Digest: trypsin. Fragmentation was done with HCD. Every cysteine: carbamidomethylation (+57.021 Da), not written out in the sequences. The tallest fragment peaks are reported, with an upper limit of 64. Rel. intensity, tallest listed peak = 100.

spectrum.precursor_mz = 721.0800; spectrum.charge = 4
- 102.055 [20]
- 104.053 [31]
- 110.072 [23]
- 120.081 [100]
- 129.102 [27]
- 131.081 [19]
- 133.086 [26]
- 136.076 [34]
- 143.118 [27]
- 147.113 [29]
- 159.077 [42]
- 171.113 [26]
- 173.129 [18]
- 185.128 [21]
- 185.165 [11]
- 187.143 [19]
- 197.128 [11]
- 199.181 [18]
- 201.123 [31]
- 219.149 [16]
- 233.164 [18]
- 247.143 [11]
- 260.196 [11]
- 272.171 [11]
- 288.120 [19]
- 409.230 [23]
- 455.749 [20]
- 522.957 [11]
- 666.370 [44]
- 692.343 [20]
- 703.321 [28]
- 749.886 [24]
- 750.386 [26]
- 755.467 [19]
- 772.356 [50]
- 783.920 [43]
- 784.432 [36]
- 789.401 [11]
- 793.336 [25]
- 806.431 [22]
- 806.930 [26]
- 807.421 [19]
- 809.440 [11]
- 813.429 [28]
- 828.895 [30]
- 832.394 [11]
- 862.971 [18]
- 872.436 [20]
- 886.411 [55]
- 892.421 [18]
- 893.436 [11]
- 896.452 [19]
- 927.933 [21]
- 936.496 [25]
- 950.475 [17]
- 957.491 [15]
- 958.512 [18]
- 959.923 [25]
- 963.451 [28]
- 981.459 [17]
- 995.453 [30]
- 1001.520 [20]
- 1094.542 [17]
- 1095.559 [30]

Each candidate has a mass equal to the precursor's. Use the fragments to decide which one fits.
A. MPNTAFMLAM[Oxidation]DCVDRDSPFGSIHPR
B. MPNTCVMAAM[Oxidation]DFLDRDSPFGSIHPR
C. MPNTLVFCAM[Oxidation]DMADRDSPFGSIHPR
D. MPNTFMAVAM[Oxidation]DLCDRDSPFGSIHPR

D
Ion matches (b and y): 7 for A, 6 for B, 8 for C and 14 for D.

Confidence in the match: 98%
Annotation:
272.171: y2
409.230: y3
666.370: y6
813.429: y7
455.749: y8++
692.343: y12++
772.356: y13++
828.895: y14++
886.411: y15++
959.923: y16++
995.453: y17++
793.336: b7
892.421: b8
963.451: b9
1094.542: y10-H2O
927.933: y16-CH4SO++
104.053: immonium M
110.072: immonium H
120.081: immonium F